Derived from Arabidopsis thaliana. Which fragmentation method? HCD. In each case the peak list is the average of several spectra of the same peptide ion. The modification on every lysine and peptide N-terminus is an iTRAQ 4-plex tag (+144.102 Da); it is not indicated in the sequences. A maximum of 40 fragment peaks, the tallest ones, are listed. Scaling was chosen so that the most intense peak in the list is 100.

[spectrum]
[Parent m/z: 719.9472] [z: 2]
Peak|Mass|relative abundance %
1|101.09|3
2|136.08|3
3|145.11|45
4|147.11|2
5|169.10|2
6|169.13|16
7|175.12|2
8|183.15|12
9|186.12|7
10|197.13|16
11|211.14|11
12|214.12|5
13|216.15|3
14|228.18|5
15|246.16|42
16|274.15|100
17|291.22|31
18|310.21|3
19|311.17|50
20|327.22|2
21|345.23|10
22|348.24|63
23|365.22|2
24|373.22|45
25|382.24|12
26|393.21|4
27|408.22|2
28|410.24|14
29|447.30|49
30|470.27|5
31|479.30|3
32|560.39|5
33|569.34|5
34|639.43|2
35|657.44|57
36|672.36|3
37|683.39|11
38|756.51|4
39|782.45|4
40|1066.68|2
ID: EVPVNVPIVGK - near certain
PTMs: only the fixed ones
Share of listed intensity explained: 93%
Cleavages seen: 10 of 10
Source protein: Ferredoxin-dependent glutamate synthase 1, chloroplastic/mitochondrial (GLU1, Q9ZNZ7)
Fragment matches:
145.11 cleaved tag
169.13 int VP-CO
183.15 int PI-CO
186.12 int VN-CO
197.13 int VP
211.14 int PI
214.12 int VN
246.16 a1
274.15 b1
291.22 y1
310.21 int VPI
311.17 int PVN
345.23 a2
348.24 y2
373.22 b2
410.24 int VPVN
447.30 y3
470.27 b3
560.39 y4
569.34 b4
657.44 y5
683.39 b5
756.51 y6
782.45 b6
1066.68 y9